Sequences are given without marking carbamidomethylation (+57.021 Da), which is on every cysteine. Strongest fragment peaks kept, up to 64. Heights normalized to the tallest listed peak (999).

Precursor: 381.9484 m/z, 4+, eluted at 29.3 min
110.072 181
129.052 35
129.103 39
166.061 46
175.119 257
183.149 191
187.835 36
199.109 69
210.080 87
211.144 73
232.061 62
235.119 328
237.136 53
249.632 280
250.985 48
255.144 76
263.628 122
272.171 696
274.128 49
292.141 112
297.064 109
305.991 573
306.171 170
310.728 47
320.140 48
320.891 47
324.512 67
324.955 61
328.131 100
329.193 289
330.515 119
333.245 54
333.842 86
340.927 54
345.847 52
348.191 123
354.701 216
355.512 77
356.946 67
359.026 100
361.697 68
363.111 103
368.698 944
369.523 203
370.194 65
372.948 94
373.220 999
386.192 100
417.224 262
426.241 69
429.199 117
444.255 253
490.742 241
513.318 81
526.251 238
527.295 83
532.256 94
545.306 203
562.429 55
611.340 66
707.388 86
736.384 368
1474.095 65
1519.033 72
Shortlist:
1. PHGPHPLPM(ox)TATPR	99%
Mods: oxidation on M9
Calculated mass: 1523.7667 Da
Precursor mass error: -1.5 ppm
Explained intensity: 60%
Bond coverage: 10 of 13
Protein match: Zinc finger and BTB domain-containing protein 9 (ZBTB9, Q96C00)
Location: 247-260
Taxon: Homo sapiens
Precursor neutral mass: 1523.764 Da
Annotated peaks:
- y1, 175.12
- y2, 272.17
- y3, 373.22
- y4, 444.26
- y5, 545.31
- b2, 235.12
- b3, 292.14
- b5, 526.25
- b5^2+, 263.63
- b7, 736.38
- b7^2+, 368.70
- b8^2+, 417.22
- b9^2+, 490.74
- y2-NH3, 255.14
- y4-H2O, 426.24
- y5-H2O, 527.30
- y7-H2O^2+, 386.19
- b3-H2O, 274.13
- b10-H2O^2+, 532.26
- int(PL-CO), 183.15
- int(TP), 199.11
- int(PL), 211.14
- int(HGPH), 429.20
- immonium H, 110.07

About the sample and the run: This one is from Homo sapiens. The proteins had been digested by trypsin. The fragmentation method was HCD.